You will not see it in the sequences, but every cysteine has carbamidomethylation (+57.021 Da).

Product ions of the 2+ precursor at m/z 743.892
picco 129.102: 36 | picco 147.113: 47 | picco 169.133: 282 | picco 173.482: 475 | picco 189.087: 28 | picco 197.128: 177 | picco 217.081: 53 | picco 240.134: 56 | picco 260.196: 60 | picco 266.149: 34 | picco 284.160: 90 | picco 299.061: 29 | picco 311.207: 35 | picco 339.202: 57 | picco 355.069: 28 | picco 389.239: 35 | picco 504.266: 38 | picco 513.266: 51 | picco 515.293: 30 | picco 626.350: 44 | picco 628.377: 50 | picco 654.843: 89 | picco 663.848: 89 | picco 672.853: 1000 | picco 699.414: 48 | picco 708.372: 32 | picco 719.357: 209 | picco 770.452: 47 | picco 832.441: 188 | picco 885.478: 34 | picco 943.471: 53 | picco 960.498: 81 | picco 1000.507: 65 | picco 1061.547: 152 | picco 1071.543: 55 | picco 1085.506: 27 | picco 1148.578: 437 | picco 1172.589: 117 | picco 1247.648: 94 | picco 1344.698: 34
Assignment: AAPVSTQLSQDELK
Certainty: high
Runners-up: nothing close
Molecular formula: C63H107N17O24
Calculated mass: 1485.7675 Da
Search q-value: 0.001
From protein: ribose-5-phosphate isomerase (CHLRE_03g187450v5, A8IRQ1)
Protein's organism: Chlamydomonas reinhardtii
Precursor neutral mass: 1485.769 Da
Termini: one end was not made by the enzyme
Residues the ladder does not order: S9-Q10
What each peak is: 672.853 [y12(2+)], 1148.578 [y10], 169.133 [PV-CO internal], 719.357 [y6], 832.441 [y7], 197.128 [PV internal], 1061.547 [y9], 1247.648 [y11], 284.160 [PVS internal], 663.848 [y12-H2O(2+)], 960.498 [y8], 260.196 [y2], 339.202 [b4], 240.134 [b3], 943.471 [y8-NH3], 513.266 [PVSTQ internal], 147.113 [y1], 626.350 [PVSTQL internal], 504.266 [y4], 129.102 [y1-H2O], 389.239 [y3], 311.207 [a4], 1344.698 [y12], 266.149 [PVS-H2O internal], 708.372 [y13(2+)], 189.087 [ST internal]

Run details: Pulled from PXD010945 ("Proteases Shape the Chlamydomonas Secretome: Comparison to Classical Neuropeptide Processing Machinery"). Organism: Chlamydomonas reinhardtii. Conditions of this sample: material: soluble secretome of mating gametes; extract: SDS-PAGE gel slice, tryptic digest. Proteolysis was carried out with trypsin. Run on Orbitrap Fusion, fragmented with HCD.